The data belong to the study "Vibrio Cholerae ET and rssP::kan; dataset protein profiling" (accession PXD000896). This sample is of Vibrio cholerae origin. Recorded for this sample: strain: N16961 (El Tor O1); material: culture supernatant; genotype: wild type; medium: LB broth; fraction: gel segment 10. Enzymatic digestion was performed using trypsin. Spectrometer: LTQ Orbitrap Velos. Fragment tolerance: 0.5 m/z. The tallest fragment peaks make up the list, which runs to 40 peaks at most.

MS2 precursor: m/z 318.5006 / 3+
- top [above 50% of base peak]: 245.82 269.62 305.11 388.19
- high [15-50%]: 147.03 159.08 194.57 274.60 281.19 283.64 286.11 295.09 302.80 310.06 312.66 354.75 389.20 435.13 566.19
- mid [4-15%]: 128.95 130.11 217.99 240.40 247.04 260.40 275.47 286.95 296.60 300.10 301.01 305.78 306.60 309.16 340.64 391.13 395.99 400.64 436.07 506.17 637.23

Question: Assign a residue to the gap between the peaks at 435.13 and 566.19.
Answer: The gap is 131.06, which matches methionine (M), residue mass 131.04.

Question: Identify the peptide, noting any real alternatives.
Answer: YRDMAAVK
Confidence: very high

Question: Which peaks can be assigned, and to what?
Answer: 147.03 y1 | 159.08 y3^2 | 194.57 y4^2 | 217.99 b3^2 | 260.40 y5^2 | 274.60 b4-18^2 | 283.64 b4^2 | 300.10 y3-17 | 310.06 b5-18^2 | 312.66 precursor-18^3 | 354.75 b6^2 | 388.19 y4 | 389.20 y4 iso1 | 435.13 b3 | 436.07 b3 iso1 | 566.19 b4 | 637.23 b5

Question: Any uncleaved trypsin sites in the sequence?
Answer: 1 in total, after R2.

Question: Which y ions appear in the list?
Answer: y1, y3, y4 and y5.